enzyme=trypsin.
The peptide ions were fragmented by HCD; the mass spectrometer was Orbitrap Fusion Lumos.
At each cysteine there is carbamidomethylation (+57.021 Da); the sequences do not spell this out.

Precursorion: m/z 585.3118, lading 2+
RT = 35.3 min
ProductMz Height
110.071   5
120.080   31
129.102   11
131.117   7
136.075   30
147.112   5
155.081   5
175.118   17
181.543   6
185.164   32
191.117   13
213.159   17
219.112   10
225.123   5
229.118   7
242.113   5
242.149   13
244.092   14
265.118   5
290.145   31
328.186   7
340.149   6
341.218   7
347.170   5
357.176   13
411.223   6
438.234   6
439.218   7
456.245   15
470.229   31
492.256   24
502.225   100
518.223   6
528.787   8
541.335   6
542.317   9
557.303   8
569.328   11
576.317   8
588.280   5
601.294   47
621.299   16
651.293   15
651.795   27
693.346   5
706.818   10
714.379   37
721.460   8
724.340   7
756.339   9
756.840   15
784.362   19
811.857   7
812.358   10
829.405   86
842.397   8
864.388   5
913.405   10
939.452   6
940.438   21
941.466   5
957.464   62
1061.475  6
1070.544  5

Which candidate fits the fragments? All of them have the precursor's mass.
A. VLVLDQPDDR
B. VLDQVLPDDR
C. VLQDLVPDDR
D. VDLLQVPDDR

The answer is C. b and y ion matches: 6 for A, 9 for B, 12 for C and 7 for D.

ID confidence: almost certain
Labelled peaks:
175.118,y1
290.145,y2
502.225,y4
601.294,y5
714.379,y6
829.405,y7
957.464,y8
1070.544,y9
213.159,b2
341.218,b3
456.245,b4
569.328,b5
939.452,y8-H2O
940.438,y8-NH3
470.229,y8-H2O^2
438.234,b4-H2O
439.218,b4-NH3
185.164,a2
541.335,a5
229.118,internal DL
242.149,internal LQ
244.092,internal QD
328.186,internal DLV
357.176,internal LQD